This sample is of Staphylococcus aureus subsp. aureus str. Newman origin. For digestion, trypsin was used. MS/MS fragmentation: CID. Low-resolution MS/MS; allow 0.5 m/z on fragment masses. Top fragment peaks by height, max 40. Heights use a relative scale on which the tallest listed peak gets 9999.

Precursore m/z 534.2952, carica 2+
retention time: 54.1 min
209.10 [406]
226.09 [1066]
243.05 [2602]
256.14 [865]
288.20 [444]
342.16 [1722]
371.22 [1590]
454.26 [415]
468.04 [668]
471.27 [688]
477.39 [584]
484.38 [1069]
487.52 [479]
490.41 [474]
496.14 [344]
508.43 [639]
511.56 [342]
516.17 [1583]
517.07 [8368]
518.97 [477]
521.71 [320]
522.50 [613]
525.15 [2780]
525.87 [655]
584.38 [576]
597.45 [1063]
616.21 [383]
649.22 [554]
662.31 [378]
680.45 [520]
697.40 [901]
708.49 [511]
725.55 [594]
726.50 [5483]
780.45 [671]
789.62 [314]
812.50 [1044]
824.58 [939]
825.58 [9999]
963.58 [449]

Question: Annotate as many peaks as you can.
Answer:
256.14	y2
371.22	y3
484.38	y4
597.45	y5
726.50	y6
825.58	y7
477.39	y8²⁺
342.16	b3
471.27	b4
584.38	b5
697.40	b6
812.50	b7
708.49	y6-H2O
226.09	b2-NH3
454.26	b4-NH3
680.45	b6-NH3
243.05	b2 or y4²⁺
525.15	p-H2O²⁺

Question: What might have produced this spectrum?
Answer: NQVELLDTK[+8.0142] (confident, 99%)

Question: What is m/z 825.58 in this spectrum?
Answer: That peak, m/z 825.58, is y7: the last 7 residues (VELLDTK), charge 1+.